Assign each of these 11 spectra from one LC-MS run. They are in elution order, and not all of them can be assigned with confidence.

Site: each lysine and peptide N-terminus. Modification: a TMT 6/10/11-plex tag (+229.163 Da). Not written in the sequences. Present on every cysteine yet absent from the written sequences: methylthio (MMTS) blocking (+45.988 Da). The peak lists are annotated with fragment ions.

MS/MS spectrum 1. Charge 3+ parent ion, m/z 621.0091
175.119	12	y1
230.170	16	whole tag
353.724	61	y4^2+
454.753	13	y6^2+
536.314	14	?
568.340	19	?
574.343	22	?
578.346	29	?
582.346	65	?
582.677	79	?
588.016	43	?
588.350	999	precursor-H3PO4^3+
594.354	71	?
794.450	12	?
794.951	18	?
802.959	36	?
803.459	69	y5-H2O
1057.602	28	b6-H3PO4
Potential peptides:
#1 KAQS[Phospho]SDSSKR, probability 65%
#2 KAQSS[Phospho]DSSKR, probability 15%
The peaks do not settle the modification site.

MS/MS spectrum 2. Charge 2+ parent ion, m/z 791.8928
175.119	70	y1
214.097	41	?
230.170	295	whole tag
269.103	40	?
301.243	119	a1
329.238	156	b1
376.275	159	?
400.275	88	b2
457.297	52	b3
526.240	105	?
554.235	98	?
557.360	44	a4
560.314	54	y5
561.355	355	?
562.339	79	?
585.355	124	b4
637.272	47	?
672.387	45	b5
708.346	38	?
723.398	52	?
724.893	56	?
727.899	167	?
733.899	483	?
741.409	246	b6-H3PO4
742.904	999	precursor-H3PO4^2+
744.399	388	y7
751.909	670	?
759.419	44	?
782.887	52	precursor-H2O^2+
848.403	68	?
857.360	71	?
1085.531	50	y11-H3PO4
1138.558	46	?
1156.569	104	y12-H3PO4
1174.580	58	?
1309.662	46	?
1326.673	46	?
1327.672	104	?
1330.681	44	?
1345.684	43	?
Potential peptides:
#1 VAGQSS[Phospho]PSGIQSR, probability 95%
Elemental formula: C59[13C]4H109N19[15N]O25P
Monoisotopic mass: 1581.7715 Da
Backbone bonds with an ion: 8 of 12

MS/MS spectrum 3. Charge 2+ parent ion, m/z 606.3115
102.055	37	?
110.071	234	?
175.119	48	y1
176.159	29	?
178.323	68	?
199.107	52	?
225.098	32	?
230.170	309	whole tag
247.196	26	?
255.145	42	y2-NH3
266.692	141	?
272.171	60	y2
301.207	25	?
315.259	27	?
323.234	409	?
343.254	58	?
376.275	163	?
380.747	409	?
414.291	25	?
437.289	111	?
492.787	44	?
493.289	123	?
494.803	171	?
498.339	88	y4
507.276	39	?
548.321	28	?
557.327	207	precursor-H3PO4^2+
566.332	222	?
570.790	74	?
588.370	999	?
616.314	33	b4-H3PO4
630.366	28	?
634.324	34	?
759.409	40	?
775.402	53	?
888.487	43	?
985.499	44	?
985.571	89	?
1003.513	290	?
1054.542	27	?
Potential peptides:
#1 S[Phospho]TTDLLPR, probability 60%
#2 STT[Phospho]DLLPR, probability 20%
#3 ST[Phospho]TDLLPR, probability 15%
The peaks do not settle the modification site.

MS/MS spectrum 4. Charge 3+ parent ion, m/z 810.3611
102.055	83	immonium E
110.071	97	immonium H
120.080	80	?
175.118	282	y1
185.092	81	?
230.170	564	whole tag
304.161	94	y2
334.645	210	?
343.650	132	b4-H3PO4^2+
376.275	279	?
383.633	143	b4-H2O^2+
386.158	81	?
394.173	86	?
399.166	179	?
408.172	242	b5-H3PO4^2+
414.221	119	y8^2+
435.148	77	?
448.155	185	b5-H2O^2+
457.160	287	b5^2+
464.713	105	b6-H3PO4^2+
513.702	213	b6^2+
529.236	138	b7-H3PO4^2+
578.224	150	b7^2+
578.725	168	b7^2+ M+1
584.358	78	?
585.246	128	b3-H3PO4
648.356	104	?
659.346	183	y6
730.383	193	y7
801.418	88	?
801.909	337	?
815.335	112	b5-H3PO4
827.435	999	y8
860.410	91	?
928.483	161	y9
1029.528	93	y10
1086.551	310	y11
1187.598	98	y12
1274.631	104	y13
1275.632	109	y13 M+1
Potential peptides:
#1 CS[Phospho]HTELESTGTTPAGNALER, probability 80%
#2 CSHT[Phospho]ELESTGTTPAGNALER, probability 20%
The peaks do not settle the modification site.

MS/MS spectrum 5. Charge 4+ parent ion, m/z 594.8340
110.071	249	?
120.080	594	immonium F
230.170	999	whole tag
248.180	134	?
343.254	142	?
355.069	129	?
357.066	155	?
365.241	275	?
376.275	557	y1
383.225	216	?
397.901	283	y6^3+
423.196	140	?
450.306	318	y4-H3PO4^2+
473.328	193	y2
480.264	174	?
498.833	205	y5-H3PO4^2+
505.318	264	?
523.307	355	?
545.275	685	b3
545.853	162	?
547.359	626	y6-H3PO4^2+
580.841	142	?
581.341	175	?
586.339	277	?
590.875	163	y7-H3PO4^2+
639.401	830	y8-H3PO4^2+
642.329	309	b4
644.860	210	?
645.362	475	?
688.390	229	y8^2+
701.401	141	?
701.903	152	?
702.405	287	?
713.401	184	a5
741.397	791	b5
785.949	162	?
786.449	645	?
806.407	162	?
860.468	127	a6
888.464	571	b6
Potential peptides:
#1 AEDPVFLPSPPS[Phospho]KPK, probability 99%
Elemental formula: C99[13C]12H178N20[15N]3O31P
Monoisotopic mass: 2375.3110 Da
Backbone bonds with an ion: 8 of 14

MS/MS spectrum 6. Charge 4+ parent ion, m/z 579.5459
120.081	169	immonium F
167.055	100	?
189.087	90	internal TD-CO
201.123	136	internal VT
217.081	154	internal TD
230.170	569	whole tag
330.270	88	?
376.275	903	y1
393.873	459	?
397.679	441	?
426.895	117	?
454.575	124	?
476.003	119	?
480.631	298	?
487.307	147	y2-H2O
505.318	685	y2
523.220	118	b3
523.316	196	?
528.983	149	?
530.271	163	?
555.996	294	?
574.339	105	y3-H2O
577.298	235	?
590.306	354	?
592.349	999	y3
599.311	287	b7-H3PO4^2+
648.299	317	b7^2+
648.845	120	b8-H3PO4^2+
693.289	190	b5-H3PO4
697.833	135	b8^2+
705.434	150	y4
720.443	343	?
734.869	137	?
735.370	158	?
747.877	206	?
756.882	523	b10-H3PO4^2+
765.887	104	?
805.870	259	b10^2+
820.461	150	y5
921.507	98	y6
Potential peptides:
#1 CSGTS[Phospho]FKVTDLSEK, probability 65%
#2 CSGT[Phospho]SFKVTDLSEK, probability 30%
The peaks do not settle the modification site.

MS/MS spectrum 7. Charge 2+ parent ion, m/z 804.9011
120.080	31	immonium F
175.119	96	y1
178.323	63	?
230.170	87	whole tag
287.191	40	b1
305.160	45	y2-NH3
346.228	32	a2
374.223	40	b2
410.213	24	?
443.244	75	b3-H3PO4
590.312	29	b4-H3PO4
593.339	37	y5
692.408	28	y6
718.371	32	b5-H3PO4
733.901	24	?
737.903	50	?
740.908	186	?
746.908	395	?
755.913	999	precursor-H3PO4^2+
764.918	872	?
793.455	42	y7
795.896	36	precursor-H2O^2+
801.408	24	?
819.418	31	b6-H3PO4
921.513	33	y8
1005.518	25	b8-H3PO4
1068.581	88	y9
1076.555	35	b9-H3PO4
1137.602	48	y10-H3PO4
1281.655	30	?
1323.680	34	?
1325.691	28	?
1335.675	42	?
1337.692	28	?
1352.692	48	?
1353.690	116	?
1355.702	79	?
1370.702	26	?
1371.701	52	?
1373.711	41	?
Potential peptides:
#1 GSS[Phospho]FQTVSALFR, probability 99%
Elemental formula: C66[13C]4H111N17[15N]O23P
Monoisotopic mass: 1607.7912 Da
Backbone bonds with an ion: 8 of 11

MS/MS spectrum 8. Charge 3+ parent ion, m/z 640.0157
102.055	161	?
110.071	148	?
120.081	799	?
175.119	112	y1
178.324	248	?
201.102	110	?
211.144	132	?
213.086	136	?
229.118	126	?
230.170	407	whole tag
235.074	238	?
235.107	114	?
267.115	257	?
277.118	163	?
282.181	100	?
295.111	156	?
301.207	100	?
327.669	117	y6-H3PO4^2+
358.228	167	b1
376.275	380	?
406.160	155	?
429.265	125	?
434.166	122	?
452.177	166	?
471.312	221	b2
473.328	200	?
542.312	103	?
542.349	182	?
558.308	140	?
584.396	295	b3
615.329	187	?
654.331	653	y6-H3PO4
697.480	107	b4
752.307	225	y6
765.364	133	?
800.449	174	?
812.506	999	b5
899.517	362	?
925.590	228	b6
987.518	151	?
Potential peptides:
#1 QLLLDILQPQQS[Phospho]GR, probability 99%
Elemental formula: C78[13C]4H142N22[15N]O27P
Monoisotopic mass: 1917.0288 Da
Backbone bonds with an ion: 8 of 13

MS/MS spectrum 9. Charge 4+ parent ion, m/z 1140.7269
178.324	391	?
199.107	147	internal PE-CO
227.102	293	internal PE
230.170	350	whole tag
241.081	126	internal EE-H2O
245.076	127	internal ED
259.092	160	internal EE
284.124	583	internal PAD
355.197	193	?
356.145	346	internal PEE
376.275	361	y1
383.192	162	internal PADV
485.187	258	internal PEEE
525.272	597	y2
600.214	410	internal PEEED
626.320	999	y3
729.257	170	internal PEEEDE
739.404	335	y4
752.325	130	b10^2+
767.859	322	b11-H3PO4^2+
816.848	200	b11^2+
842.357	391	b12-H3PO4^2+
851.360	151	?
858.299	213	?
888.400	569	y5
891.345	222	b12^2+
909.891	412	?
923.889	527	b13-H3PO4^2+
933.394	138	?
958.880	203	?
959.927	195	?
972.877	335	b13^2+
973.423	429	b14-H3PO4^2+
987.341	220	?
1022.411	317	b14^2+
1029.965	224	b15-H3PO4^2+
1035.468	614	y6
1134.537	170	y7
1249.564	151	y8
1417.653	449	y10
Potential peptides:
#1 YT[Phospho]HGRASEEYECYVIPEEEDEEEPADVFCITCK, probability 50%
#2 YTHGRAS[Phospho]EEYECYVIPEEEDEEEPADVFCITCK, probability 40%
The peaks do not settle the modification site.

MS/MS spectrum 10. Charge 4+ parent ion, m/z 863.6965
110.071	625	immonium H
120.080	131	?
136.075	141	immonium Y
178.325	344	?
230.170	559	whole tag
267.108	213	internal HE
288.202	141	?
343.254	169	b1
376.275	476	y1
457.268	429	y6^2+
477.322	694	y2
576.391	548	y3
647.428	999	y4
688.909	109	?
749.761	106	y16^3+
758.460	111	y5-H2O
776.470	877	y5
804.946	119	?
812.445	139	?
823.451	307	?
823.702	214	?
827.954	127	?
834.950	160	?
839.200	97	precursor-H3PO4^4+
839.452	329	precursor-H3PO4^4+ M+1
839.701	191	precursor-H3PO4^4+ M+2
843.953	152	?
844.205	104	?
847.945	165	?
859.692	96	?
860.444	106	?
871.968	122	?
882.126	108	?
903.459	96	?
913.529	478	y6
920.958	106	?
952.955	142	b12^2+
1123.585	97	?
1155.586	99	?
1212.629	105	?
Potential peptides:
#1 INM[Oxidation]CGLT[Phospho]TKNLDYVATSIHEAVTK, probability 50%
#2 INM[Oxidation]CGLTT[Phospho]KNLDYVATSIHEAVTK, probability 30%
#3 INM[Oxidation]CGLTTKNLDY[Phospho]VATSIHEAVTK, probability 5%
The peaks do not settle the modification site.

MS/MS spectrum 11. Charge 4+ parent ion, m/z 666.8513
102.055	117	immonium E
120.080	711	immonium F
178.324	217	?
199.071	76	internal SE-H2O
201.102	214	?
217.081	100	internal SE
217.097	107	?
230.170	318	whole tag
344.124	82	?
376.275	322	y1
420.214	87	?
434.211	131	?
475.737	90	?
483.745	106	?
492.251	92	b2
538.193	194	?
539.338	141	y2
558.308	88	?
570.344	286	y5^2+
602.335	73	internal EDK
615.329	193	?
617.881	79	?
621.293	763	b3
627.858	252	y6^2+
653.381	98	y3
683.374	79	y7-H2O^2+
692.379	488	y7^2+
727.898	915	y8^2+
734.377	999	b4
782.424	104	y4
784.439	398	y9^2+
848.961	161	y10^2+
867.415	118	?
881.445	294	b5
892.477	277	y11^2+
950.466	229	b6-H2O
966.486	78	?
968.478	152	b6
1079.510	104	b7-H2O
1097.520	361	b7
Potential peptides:
#1 CLELFSELAEDKENYK, probability 99%
Elemental formula: C110[13C]12H193N22[15N]3O36S2
Monoisotopic mass: 2663.3795 Da
Backbone bonds with an ion: 14 of 15

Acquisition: Biological source: Mus musculus. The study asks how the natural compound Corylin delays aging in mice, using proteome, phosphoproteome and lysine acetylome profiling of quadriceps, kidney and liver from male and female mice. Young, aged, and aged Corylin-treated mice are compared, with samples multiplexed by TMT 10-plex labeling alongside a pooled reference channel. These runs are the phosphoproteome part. Sample conditions: strain: C57BL/6J; material: quadriceps muscle; extract: TiO2 phosphopeptide enrichment (acetyl-lysine flow-through); sex: female; mixed groups: young, aged, aged + Corylin, pooled reference. The proteins underwent trypsin digestion. The mass spectrometer used for acquisition was Orbitrap Fusion Lumos.